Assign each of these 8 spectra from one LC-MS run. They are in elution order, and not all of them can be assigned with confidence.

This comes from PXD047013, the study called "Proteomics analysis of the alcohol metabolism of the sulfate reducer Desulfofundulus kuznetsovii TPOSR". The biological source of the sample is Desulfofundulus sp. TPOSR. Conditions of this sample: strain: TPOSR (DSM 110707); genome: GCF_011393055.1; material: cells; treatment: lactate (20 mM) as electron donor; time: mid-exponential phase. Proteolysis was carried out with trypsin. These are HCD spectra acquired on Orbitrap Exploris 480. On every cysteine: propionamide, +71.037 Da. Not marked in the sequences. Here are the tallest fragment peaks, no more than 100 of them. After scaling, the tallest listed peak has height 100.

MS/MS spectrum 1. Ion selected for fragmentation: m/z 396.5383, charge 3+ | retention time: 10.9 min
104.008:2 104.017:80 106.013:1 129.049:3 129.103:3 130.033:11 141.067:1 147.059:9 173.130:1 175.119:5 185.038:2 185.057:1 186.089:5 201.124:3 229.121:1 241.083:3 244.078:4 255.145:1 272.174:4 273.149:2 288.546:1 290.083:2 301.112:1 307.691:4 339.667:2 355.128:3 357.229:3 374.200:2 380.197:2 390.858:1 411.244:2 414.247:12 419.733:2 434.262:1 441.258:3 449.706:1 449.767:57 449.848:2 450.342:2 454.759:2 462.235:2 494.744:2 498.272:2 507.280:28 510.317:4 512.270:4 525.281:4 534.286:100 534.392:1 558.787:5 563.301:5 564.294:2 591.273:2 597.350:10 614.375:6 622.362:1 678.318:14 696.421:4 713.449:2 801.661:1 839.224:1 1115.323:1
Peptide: CDANVSVRPR
How sure: very strong, 99%
Mass error: +4.5 ppm
Explained intensity: 35%
Cleavages seen: 7 of 9
From protein: Aspartyl/glutamyl-tRNA(Asn/Gln) amidotransferase subunit B (gatB, A0A1M6ITQ7)
Residues: 197-206
Explained peaks:
| m/z | ion |
|---|---|
| 449.767 | y(8)^2 |
| 507.280 | y(9)^2 |
| 414.247 | y(7)^2 |
| 597.350 | y(5)-NH3 |
| 147.059 | a(1) |
| 614.375 | y(5) |
| 175.119 | y(1) |
| 272.174 | y(2) |
| 510.317 | y(4)-NH3 |
| 307.691 | y(5)^2 |
| 696.421 | y(6)-NH3 |
| 357.229 | y(6)^2 |
| 441.258 | y(8)-NH3^2 |
| 290.083 | b(2) |
| 498.272 | y(9)-H2O^2 |
| 713.449 | y(6) |
| 411.244 | y(3)-NH3 |
| 390.858 | parent-NH3^3 |
| 255.145 | y(2)-NH3 |

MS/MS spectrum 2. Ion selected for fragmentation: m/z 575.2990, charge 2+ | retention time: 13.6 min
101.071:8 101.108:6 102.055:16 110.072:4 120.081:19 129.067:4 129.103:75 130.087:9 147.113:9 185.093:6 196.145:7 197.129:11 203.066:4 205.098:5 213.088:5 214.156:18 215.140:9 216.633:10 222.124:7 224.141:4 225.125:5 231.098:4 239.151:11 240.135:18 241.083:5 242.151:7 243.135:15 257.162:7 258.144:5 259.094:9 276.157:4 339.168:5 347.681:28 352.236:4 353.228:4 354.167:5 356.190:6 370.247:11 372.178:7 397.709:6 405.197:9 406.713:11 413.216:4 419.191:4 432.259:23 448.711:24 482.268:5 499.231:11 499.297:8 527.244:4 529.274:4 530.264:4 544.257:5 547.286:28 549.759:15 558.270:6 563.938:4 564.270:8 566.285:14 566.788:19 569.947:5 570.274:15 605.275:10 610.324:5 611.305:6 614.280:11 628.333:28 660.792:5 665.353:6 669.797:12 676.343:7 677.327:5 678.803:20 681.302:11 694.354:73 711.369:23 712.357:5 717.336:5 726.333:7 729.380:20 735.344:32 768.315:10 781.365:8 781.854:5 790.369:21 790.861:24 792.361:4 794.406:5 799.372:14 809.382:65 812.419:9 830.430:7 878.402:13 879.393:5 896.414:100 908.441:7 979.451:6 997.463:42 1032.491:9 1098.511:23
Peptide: QINLHMHEK
How sure: moderate, 80%
Also possible: QLNLHMHEK (very weak, 10%)
Explained peaks, assuming the first:
| m/z | ion |
|---|---|
| 129.103 | y(1)-H2O |
| 566.788 | parent-NH3^2 |
| 214.156 | a(2) |
| 102.055 | imm. E |
| 566.285 | parent-H2O^2 |
| 130.087 | y(1)-NH3 |
| 147.113 | y(1) |
| 101.071 | a(1) |
| 242.151 | b(2) |
| 908.441 | y(7) |
| 101.108 | imm. K |
| 397.709 | y(6)^2 |
| 356.190 | b(3) |
| 544.257 | y(4) |
| 339.168 | b(3)-NH3 |
| 794.406 | y(6) |
| 258.144 | y(2)-H2O |
| 225.125 | b(2)-NH3 |
| 224.141 | b(2)-H2O |
| 413.216 | y(3) |
| 276.157 | y(2) |
| 110.072 | imm. H |
Another precursor seems to contribute: KQIEETTSDFDREK/3 at m/z 575.95, with b(2) 257.162, b(3) 370.247, y(3) 432.259, y(4) 547.286, b(5) 628.333, y(5) 694.354, b(6) 729.380, y(6) 809.382, b(7) 830.430, y(7) 896.414, y(8) 997.463, b(9) 1032.491, y(9) 1098.511

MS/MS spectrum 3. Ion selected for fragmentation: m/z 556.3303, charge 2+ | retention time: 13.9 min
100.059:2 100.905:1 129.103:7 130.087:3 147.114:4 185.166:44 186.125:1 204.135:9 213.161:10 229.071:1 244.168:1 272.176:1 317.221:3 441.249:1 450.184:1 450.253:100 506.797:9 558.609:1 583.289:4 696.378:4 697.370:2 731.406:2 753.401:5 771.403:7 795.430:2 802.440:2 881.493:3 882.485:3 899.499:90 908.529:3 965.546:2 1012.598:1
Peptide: VIPAREELGK
How sure: very strong, 99%
Mass error: +5.7 ppm
Explained intensity: 92%
Cleavages seen: 7 of 9
From protein: 4Fe-4S dicluster domain-containing protein (SAMN02745219_00916, A0A1M6DHD7)
Residues: 193-202
Explained peaks:
| m/z | ion |
|---|---|
| 450.253 | y(8)^2 |
| 899.499 | y(8) |
| 185.166 | a(2) |
| 213.161 | b(2) |
| 204.135 | y(2) |
| 506.797 | y(9)^2 |
| 129.103 | y(1)-H2O |
| 583.289 | internal PAREE |
| 147.114 | y(1) |
| 908.529 | b(8) |
| 882.485 | y(8)-NH3 |
| 317.221 | y(3) |
| 881.493 | y(8)-H2O |
| 130.087 | y(1)-NH3 |
| 802.440 | y(7) |
| 795.430 | b(7) |
| 965.546 | b(9) |
| 731.406 | y(6) |
| 186.125 | y(2)-H2O |
| 1012.598 | y(9) |
| 441.249 | y(8)-H2O^2 |

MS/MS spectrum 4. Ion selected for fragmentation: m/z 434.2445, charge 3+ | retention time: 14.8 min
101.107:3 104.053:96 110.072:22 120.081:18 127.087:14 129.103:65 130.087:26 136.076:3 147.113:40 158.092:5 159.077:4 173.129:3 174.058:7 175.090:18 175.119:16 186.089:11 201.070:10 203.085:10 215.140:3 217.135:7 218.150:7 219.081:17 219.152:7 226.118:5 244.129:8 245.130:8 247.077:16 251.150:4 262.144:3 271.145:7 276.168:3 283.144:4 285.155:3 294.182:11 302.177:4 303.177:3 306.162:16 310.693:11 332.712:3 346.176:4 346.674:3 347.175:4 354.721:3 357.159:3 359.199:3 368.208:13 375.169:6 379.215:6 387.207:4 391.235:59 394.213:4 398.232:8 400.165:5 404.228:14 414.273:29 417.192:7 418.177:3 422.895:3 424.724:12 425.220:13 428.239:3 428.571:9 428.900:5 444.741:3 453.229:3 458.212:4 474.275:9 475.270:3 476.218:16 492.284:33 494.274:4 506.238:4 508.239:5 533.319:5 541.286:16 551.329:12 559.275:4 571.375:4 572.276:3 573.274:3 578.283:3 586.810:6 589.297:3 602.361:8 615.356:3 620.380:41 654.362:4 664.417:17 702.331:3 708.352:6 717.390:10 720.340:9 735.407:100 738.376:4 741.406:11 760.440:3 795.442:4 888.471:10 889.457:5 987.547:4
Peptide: KGQVFSLHTQR
How sure: strong, 90%
Mass error: +5.3 ppm
Explained intensity: 15%
Cleavages seen: 9 of 10
From protein: Cell division protein SepF (sepF, A0A1M6CFT1)
Residues: 40-50
Explained peaks:
| m/z | ion |
|---|---|
| 110.072 | imm. H |
| 120.081 | imm. F |
| 175.119 | y(1) |
| 541.286 | y(4) |
| 404.228 | y(3) |
| 741.406 | y(6) |
| 888.471 | y(7) |
| 428.571 | parent-NH3^3 |
| 271.145 | y(4)^2 |
| 586.810 | y(10)^2 |
| 158.092 | y(1)-NH3 |
| 987.547 | y(8) |
| 494.274 | y(8)^2 |
| 654.362 | y(5) |
| 262.144 | y(4)-H2O^2 |
| 760.440 | b(7) |
| 101.107 | a(1) |
| 428.239 | parent-H2O^3 |
| 303.177 | y(2) |
| 444.741 | y(7)^2 |

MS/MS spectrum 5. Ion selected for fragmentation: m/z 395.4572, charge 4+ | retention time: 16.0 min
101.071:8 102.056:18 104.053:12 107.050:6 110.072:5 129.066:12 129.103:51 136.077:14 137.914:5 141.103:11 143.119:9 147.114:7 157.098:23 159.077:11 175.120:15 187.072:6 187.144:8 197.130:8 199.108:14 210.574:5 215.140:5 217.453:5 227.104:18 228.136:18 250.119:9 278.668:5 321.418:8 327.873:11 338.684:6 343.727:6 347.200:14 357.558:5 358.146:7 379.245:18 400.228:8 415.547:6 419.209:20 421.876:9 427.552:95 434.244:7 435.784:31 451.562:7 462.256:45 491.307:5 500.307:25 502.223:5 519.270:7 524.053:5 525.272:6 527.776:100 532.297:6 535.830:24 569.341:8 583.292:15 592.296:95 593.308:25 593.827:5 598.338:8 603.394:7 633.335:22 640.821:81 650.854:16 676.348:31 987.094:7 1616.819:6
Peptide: AGVAPEMMVHRGPAR
How sure: very strong, 99%
Mass error: +4.9 ppm
Explained intensity: 63%
Cleavages seen: 10 of 14
From protein: Dihydroxy-acid dehydratase (ilvD, A0A6N7INU7)
Residues: 390-404
Explained peaks:
| m/z | ion |
|---|---|
| 527.776 | y(9)^2 |
| 427.552 | y(11)^3 |
| 592.296 | y(10)^2 |
| 640.821 | y(11)^2 |
| 129.103 | internal GV-CO |
| 462.256 | y(8)^2 |
| 676.348 | y(12)^2 |
| 157.098 | internal GV |
| 228.136 | b(3) |
| 227.104 | internal PE |
| 102.056 | imm. E |
| 583.292 | y(10)-H2O^2 |
| 175.120 | y(1) |
| 199.108 | internal PE-CO |
| 347.200 | y(6)^2 |
| 129.066 | b(2) |
| 104.053 | imm. M |
| 400.228 | y(4) |
| 101.071 | a(2) |
| 358.146 | internal PEM |
| 519.270 | y(9)-NH3^2 |
| 525.272 | b(6) |
| 338.684 | y(6)-NH3^2 |
| 278.668 | y(5)^2 |
| 110.072 | imm. H |

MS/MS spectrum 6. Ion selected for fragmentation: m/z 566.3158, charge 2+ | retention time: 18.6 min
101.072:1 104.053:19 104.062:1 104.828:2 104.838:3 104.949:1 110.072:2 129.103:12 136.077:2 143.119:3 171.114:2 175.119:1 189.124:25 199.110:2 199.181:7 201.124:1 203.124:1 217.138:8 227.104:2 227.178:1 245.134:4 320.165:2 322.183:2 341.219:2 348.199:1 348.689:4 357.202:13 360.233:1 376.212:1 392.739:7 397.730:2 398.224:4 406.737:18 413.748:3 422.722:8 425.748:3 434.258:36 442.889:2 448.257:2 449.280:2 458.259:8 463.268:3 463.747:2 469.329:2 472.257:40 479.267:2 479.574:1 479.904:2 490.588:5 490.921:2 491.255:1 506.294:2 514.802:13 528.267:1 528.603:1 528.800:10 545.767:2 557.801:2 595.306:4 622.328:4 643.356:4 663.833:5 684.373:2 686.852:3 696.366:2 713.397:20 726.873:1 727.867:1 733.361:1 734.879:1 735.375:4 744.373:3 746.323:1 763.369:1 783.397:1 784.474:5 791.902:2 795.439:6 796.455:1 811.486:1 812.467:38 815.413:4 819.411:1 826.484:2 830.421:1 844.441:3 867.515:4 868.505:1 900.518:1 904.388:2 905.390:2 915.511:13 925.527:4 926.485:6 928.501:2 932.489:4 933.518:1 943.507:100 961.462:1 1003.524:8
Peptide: KAIREDVMIG
How sure: very strong, 99%
Mass error: +4.7 ppm
Explained intensity: 62%
Cleavages seen: 8 of 9
From protein: Methylene-tetrahydrofolate reductase C terminal (SAMN02745219_00965, A0A1M6DLW0)
Residues: 214-223
Explained peaks:
| m/z | ion |
|---|---|
| 943.507 | b(8) |
| 472.257 | b(8)^2 |
| 812.467 | b(7) |
| 189.124 | y(2) |
| 713.397 | b(6) |
| 104.053 | imm. M |
| 406.737 | b(7)^2 |
| 915.511 | a(8) |
| 357.202 | b(6)^2 |
| 528.800 | b(9)^2 |
| 217.138 | internal MI-CO |
| 1003.524 | y(9) |
| 926.485 | b(8)-NH3 |
| 795.439 | b(7)-NH3 |
| 784.474 | a(7) |
| 932.489 | y(8) |
| 245.134 | internal MI |
| 348.689 | b(6)-NH3^2 |
| 398.224 | b(7)-NH3^2 |
| 463.747 | b(8)-NH3^2 |
| 171.114 | y(2)-H2O |
| 696.366 | b(6)-NH3 |
| 397.730 | b(7)-H2O^2 |
| 557.801 | parent-NH3^2 |
| 320.165 | y(3) |
| 469.329 | b(4) |
| 819.411 | y(7) |
| 348.199 | b(6)-H2O^2 |

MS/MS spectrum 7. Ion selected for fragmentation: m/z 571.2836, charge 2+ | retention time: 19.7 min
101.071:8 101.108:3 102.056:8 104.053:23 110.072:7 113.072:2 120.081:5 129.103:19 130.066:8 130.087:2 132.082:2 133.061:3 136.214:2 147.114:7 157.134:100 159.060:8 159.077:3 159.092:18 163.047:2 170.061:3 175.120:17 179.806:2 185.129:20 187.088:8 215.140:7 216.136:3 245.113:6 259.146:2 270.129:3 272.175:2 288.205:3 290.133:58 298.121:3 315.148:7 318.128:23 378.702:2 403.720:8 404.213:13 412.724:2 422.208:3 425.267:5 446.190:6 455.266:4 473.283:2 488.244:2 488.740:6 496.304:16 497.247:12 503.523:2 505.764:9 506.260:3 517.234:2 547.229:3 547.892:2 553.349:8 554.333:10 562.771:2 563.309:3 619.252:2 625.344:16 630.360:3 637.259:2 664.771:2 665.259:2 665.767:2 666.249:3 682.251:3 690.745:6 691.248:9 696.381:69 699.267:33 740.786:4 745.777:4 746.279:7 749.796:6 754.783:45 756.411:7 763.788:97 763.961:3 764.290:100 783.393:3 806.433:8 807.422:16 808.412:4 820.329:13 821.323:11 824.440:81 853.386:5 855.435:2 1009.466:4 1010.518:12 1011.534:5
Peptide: MWQAEAHIR
How sure: very strong, 99%
Mass error: +2.5 ppm
Explained intensity: 38%
Cleavages seen: 8 of 8
Explained peaks:
| m/z | ion |
|---|---|
| 824.440 | y(7) |
| 696.381 | y(6) |
| 290.133 | a(2) |
| 318.128 | b(2) |
| 104.053 | imm. M |
| 159.092 | imm. W |
| 175.120 | y(1) |
| 625.344 | y(5) |
| 496.304 | y(4) |
| 404.213 | y(7)-NH3^2 |
| 1010.518 | y(8) |
| 497.247 | y(8)-NH3^2 |
| 505.764 | y(8)^2 |
| 101.071 | imm. Q |
| 806.433 | y(7)-H2O |
| 102.056 | imm. E |
| 403.720 | y(7)-H2O^2 |
| 110.072 | imm. H |
| 446.190 | b(3) |
| 425.267 | y(3) |
| 288.205 | y(2) |
| 562.771 | parent-NH3^2 |
| 412.724 | y(7)^2 |

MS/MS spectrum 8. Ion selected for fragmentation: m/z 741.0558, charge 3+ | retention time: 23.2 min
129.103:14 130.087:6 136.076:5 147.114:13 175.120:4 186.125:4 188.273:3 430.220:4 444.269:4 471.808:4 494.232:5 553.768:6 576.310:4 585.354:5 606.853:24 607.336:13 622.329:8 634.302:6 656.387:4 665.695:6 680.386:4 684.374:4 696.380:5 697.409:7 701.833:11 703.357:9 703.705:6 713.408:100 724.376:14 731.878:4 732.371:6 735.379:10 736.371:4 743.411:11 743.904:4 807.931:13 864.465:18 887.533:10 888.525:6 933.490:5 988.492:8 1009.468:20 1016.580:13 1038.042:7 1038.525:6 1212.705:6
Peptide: LNEHLESGEPVEGTVREVVK
How sure: strong, 90%
Mass error: +3.1 ppm
Explained intensity: 42%
Cleavages seen: 9 of 19
From protein: 4-hydroxy-3-methylbut-2-enyl diphosphate reductase (ispH, A0A1M6HHQ0)
Residues: 425-444
Explained peaks:
| m/z | ion |
|---|---|
| 606.853 | y(11)^2 |
| 1009.468 | b(9) |
| 864.465 | y(16)^2 |
| 129.103 | y(1)-H2O |
| 1016.580 | y(9) |
| 807.931 | y(15)^2 |
| 147.114 | y(1) |
| 743.411 | y(14)^2 |
| 735.379 | parent-NH3^3 |
| 887.533 | y(8) |
| 988.492 | b(18)^2 |
| 1038.042 | b(19)^2 |
| 1212.705 | y(11) |
| 130.087 | y(1)-NH3 |
| 553.768 | b(10)^2 |
| 494.232 | b(4) |
| 736.371 | b(6) |
| 444.269 | y(8)^2 |